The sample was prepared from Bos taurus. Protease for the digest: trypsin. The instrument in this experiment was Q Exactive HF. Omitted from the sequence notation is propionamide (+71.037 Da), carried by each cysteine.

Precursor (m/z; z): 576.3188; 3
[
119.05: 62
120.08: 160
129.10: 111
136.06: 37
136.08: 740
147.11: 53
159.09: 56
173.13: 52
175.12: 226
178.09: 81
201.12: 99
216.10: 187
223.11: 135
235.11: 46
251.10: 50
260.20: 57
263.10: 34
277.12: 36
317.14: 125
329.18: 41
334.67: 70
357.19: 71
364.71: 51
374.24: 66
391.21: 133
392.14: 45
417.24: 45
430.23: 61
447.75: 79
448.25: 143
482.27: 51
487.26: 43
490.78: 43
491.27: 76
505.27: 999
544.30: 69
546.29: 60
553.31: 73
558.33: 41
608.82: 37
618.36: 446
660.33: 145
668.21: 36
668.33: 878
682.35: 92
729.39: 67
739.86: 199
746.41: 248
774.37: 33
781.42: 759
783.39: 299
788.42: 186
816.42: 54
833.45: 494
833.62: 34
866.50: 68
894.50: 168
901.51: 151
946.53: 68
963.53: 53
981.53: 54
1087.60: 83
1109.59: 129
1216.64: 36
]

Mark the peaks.
175.12 is y1 +R; 448.25 is y4 +SSV; 505.27 is y5 +G; 618.36 is y6 +I; 746.41 is y7 +Q; 833.45 is y8 +S; 946.53 is y9 +L; 357.19 is b3 +REA; 553.31 is b5 +PV; 668.33 is b6 +D; 334.67 is b6^2; 781.42 is b7 +L; 391.21 is b7^2; 894.50 is b8 +L; 447.75 is b8^2; 981.53 is b9 +S; 491.27 is b9^2; 1109.59 is b10 +Q; 487.26 is y5-18; 729.39 is y7-17; 364.71 is y7-18^2; 816.42 is y8-17; 963.53 is b9-18; 482.27 is b9-18^2; 546.29 is b10-18^2; 173.13 is internal-LS-28; 201.12 is internal-LS; 216.10 is internal-SQ; 329.18 is internal-LSQ

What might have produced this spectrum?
{"REAPVDLLSQIGSSVR": "almost certain, 99%"}